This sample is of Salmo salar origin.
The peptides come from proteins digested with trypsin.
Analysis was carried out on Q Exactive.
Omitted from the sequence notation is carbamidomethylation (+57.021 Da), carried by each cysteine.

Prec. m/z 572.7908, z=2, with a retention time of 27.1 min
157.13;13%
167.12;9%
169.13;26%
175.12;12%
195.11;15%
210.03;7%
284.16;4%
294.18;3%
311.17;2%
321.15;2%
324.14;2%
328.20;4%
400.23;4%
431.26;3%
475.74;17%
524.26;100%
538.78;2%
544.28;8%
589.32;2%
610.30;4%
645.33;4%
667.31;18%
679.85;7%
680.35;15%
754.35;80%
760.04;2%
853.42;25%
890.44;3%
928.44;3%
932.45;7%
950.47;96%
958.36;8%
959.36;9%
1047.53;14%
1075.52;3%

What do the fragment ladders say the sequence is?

The precursor ion at m/z 572.7908 carries charge 2+, so its neutral mass is 1143.567 Da.

y ions, from the C-terminus, starting at water plus a proton (19.018):
y1 175.12: +156.10 = R
y? 610.30: +435.18 = a stretch that the mass alone does not identify
y? 667.31: +57.01 = G
y? 754.35: +87.04 = S
y? 853.42: +99.07 = V
y? 950.47: +97.05 = P
y? 1047.53: +97.06 = P
Final y -> MH+: 97.04 = P

So far the sequence reads PPPVSG[435.18]R, with masses in place of the unread parts.

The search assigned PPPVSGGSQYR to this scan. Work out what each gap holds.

435.18 = GSQY (calculated 435.175)
Its calculated mass is 1143.567 Da, and the precursor gives 1143.567.

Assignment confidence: confident, 99%
Fragment annotation: [(167.12, "a2"), (175.12, "y1"), (195.11, "b2"), (284.16, "int PVS"), (294.18, "int PPV"), (321.15, "y2-NH3"), (475.74, "y9²⁺"), (524.26, "y10²⁺"), (610.30, "y5"), (667.31, "y6"), (754.35, "y7"), (853.42, "y8"), (932.45, "y9-H2O"), (950.47, "y9"), (1047.53, "y10")]